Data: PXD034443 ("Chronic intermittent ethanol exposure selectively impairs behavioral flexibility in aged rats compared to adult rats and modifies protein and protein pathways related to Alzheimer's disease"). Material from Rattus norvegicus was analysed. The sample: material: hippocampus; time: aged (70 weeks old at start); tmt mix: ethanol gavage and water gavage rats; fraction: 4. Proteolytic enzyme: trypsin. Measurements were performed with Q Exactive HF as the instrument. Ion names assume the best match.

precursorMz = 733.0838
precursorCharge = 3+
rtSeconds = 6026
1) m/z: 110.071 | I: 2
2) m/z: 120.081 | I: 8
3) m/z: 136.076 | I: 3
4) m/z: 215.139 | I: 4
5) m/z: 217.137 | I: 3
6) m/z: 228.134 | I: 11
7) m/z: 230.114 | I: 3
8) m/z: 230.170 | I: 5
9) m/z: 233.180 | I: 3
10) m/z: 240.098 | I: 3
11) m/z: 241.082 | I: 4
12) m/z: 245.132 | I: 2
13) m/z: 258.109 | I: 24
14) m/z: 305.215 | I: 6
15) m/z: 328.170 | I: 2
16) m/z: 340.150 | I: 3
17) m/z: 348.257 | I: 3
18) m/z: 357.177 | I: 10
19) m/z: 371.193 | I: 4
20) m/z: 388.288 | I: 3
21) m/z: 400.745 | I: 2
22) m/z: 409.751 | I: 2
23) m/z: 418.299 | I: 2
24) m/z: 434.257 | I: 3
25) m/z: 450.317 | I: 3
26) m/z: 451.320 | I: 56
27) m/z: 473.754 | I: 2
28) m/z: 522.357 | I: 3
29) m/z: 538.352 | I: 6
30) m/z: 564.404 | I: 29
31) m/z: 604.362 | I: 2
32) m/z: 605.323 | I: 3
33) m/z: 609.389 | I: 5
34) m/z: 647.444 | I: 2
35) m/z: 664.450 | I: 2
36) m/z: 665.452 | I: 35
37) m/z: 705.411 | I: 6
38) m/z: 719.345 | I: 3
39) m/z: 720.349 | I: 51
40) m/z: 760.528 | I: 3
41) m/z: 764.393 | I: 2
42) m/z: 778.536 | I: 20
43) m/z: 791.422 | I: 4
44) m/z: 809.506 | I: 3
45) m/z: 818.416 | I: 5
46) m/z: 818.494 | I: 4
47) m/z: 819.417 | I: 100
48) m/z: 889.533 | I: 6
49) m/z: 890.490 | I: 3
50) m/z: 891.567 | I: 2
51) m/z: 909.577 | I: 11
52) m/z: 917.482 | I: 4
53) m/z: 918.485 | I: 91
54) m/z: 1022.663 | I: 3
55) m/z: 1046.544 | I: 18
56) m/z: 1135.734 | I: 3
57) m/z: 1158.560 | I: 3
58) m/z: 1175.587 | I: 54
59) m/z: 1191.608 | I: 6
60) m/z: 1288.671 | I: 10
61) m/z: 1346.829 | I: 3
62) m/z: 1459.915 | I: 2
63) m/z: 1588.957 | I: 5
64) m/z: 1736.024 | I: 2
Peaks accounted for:
* 451.320 = y1 +K(tmtpro)
* 564.404 = y2 +L
* 665.452 = y3 +T
* 778.536 = y4 +L
* 909.577 = y5 +M
* 1022.663 = y6 +L
* 434.257 = b1 +(tmtpro)-E
* 605.323 = b3 +GN
* 720.349 = b4 +D
* 819.417 = b5 +V
* 918.485 = b6 +V
* 1046.544 = b7 +Q
* 1175.587 = b8 +E
* 1288.671 = b9 +L
* 647.444 = y3-H2O
* 760.528 = y4-H2O
* 891.567 = y5-H2O
* 1158.560 = b8-NH3
* 791.422 = a5
* 890.490 = a6
* 215.139 = internal LT
* 217.137 = internal LM-CO
* 228.134 = internal VQ
* 230.114 = internal QE-CO
* 240.098 = internal QE-H2O
* 245.132 = internal LM
* 258.109 = internal QE
* 357.177 = internal VQE
* 371.193 = internal QEL
* 305.215 = cleaved tag
Likeliest peptide: (tmtpro)-EGNDVVQELMLTLK(tmtpro)
Certainty: very high, 99%
Mods: a TMTpro tag on the N-terminus and a TMTpro tag on K14
Chemical formula: C84[13C]14H167N19[15N]4O30S
Calculated monoisotopic mass: 2196.2321 Da
Mass error: -1.2 ppm
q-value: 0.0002
Protein match: Family with sequence similarity 98, member C (Fam98c, F1LQ27)
Measured neutral mass: 2196.230 Da